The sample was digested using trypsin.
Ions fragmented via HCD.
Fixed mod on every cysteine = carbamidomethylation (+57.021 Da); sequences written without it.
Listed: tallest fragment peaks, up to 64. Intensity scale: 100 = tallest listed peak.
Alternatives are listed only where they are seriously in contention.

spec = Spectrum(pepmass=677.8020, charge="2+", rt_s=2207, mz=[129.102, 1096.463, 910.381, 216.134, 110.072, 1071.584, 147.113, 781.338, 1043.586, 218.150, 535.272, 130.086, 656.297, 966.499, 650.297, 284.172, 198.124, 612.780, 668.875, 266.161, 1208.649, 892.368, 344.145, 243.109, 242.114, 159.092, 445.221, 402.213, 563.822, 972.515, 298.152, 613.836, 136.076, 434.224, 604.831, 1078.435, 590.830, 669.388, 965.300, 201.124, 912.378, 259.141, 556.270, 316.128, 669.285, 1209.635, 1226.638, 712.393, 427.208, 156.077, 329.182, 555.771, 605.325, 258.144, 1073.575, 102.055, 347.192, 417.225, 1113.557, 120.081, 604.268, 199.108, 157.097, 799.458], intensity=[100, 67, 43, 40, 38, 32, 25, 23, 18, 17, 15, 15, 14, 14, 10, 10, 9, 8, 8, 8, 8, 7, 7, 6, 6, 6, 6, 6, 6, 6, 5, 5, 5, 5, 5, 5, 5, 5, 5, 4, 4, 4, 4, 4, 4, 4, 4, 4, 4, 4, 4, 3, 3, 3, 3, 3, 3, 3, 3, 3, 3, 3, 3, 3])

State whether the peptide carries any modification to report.
Yes. To report: carbamylation on the N-terminus.

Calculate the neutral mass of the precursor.
A neutral mass of 1353.589 Da follows from (m/z − 1.00728) × 2.

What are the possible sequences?
[Carbamyl]-SKWEMDTSEAK
P(correct): 0.99

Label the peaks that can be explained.
147.113: y1
218.150: y2
347.192: y3
434.224: y4
535.272: y5
650.297: y6
781.338: y7
910.381: y8
1096.463: y9
612.780: y10^2
259.141: b2
445.221: b3
129.102: y1-H2O
130.086: y1-NH3
201.124: y2-NH3
329.182: y3-H2O
892.368: y8-H2O
604.268: y10-NH3^2
242.114: b2-NH3
427.208: b3-H2O
417.225: a3
669.285: p-NH3^2
316.128: internal WE
102.055: Imm-E
159.092: Imm-W
Further peaks fit a co-eluting peptide: LDDLVRPYVHK (2+, m/z 677.88): y2 284.172, b3 344.145, b6 712.393, y6 799.458, b8 972.515, b9 1071.584, b10 1208.649